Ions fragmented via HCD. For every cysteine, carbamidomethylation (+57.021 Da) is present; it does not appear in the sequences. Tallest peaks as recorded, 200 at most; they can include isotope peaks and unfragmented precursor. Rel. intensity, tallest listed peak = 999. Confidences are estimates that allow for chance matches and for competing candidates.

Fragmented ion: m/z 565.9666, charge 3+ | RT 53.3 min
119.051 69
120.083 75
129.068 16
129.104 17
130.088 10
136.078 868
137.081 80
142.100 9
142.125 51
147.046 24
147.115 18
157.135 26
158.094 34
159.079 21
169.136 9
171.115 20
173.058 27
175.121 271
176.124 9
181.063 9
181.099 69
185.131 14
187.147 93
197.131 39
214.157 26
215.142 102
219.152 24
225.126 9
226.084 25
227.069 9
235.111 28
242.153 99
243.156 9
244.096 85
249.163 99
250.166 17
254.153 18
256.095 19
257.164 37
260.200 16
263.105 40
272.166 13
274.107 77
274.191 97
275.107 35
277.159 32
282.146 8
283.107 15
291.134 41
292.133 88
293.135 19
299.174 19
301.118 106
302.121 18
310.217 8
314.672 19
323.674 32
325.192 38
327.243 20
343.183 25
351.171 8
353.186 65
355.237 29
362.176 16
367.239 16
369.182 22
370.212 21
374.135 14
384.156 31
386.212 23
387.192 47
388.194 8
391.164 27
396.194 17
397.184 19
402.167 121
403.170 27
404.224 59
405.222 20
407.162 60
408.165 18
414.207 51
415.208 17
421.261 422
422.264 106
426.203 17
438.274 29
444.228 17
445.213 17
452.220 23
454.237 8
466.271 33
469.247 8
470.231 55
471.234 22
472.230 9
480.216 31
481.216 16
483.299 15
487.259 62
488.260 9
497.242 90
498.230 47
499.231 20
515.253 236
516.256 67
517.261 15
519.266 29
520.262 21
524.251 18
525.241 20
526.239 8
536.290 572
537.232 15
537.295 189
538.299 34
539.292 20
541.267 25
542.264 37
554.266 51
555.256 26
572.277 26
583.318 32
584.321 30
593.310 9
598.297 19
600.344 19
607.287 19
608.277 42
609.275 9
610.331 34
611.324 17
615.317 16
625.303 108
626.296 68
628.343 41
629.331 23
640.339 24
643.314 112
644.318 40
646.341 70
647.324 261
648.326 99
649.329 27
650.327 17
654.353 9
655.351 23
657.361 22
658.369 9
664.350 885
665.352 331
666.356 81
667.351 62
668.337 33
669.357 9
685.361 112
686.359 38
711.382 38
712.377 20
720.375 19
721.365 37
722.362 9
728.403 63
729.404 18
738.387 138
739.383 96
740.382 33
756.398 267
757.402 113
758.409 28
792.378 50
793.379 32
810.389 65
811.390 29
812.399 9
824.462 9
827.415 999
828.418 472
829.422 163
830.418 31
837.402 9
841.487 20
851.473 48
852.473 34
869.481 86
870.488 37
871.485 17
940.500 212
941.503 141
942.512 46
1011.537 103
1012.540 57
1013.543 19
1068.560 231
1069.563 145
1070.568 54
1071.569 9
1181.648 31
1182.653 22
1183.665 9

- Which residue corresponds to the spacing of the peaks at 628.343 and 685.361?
  Gap 57.018: glycine (G), residue mass 57.021.

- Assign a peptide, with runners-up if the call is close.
  ITGDQLGALYQDFVR
Confidence: confident
Alternatives: n/a

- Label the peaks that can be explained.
  827.415 y6, 664.350 y5, 136.078 immonium Y, 536.290 y4, 828.418 y6 isotope, 421.261 y3, 665.352 y5 isotope, 175.121 y1, 756.398 b8, 647.324 y5-NH3, 515.253 b5, 1068.560 y9, 940.500 y7, 537.295 y4 isotope, 829.422 y6 2nd isotope, 1069.563 y9 isotope, 941.503 y7 isotope, 738.387 b8-H2O, 402.167 int(TGDQ), 757.402 b8 isotope, 685.361 b7, 301.118 int(GDQ), 422.264 y3 isotope, 1011.537 y8, 215.142 b2, 249.163 int(LY-CO), 648.326 y5-NH3 isotope, 242.153 int(QL), 274.191 y2, 739.383 b8-H2O isotope, 187.147 a2, 497.242 b5-H2O, 292.133 int(YQ), 869.481 b9, 244.096 int(DQ), 666.356 y5 2nd isotope, 137.081 immonium Y isotope, 274.107 int(TGD), 120.083 immonium F, 646.341 y5-H2O, 516.256 b5 isotope, 810.389 y6-NH3, 728.403 a8, 487.259 a5, 667.351 b7-H2O, 407.162 int(YQD), 1012.540 y8 isotope, 1070.568 y9 2nd isotope, 414.207 y6 2+, 851.473 b9-H2O, 387.192 b4, 498.230 b5-NH3, 942.512 y7 2nd isotope, 628.343 b6, 263.105 int(DF), 197.131 b2-H2O, 686.359 b7 isotope, 257.164 y2-NH3, 870.488 b9 isotope, 852.473 b9-H2O isotope, 158.094 y1-NH3, 538.299 y4 2nd isotope, 610.331 b6-H2O, 668.337 b7-NH3, 740.382 b8-H2O 2nd isotope, 323.674 y5-H2O 2+, 277.159 int(LY), 830.418 y6 3rd isotope, 1181.648 y10, 811.390 y6-NH3 isotope, 355.237 int(LGAL), 519.266 y4-NH3, 758.409 b8 2nd isotope, 235.111 int(DF-CO), 403.170 int(TGDQ) isotope, 173.058 int(GD), 649.329 y5-NH3 2nd isotope, 391.164 int(QDF), 157.135 int(AL-CO), 214.157 int(QL-CO), 655.351 y11 2+, 1182.653 y10 isotope, 657.361 a7, 369.182 b4-H2O, 370.212 int(QLGA), 159.079 int(TG), 405.222 int(LYQ), 171.115 int(LG), 499.231 b5-NH3 isotope, 841.487 a9, 256.095 int(TGD-H2O), 1013.543 y8 2nd isotope, 299.174 int(QLG), 600.344 a6, 293.135 int(YQ) isotope, 254.153 b3-H2O, 302.121 int(GDQ) isotope, 729.404 a8 isotope, 408.165 int(YQD) isotope, 871.485 b9 2nd isotope, 650.327 y5-NH3 3rd isotope, 250.166 int(LY-CO) isotope, 362.176 int(DFV), 129.068 int(GA), 517.261 b5 2nd isotope, 185.131 int(AL), 272.166 b3, 812.399 y6-NH3 2nd isotope, 488.260 a5 isotope, 1071.569 y9 3rd isotope, 176.124 y1 isotope, 1183.665 y10 2nd isotope, 243.156 int(QL) isotope, 658.369 a7 isotope, 388.194 b4 isotope